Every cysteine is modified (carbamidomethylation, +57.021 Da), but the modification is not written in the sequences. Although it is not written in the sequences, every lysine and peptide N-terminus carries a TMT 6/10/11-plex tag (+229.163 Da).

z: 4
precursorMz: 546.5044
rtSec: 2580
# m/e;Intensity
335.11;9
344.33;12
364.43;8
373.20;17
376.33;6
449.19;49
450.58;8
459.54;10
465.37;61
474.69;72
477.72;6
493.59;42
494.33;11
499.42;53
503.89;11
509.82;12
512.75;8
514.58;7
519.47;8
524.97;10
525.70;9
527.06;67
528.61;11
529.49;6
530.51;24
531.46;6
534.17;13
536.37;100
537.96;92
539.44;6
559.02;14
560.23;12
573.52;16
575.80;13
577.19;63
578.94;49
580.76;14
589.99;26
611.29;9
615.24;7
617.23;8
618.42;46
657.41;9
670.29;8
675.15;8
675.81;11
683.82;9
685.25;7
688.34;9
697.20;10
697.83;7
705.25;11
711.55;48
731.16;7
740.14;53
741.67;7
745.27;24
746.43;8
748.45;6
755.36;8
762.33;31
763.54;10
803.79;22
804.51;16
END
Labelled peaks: 335.11 y2, 449.19 y3, 474.69 y7²⁺ or b9³⁺, 477.72 b5²⁺, 536.37 b11³⁺, 577.19 y4, 589.99 b7²⁺, 615.24 y10²⁺, 618.42 b8²⁺, 657.41 b3, 683.82 y11²⁺, 705.25 y5, 711.55 b9²⁺, 740.14 b10²⁺, 745.27 y6-NH3, 746.43 y6-NH3 isotope, 762.33 y6, 803.79 b11²⁺
Candidates, best first:
1. IWQCHSHGWGQQNCR 0.99
PTMs: only the fixed ones; Precursor mass error: -0.7 ppm; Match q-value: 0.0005; Species: Homo sapiens

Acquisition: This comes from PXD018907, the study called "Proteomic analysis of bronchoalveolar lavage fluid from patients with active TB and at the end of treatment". The specimen is from Homo sapiens. Conditions of this sample: material: bronchoalveolar lavage fluid supernatant; mixed groups: active TB pretreatment and end of treatment in one TMT set; extract: albumin and IgG depleted, C18 StageTip fractionated peptides; fraction: fraction 8. Proteolytic enzyme: trypsin. Spectra from Orbitrap Fusion Lumos, fragmentation method CID. Fragment m/z values are accurate only to about 0.5.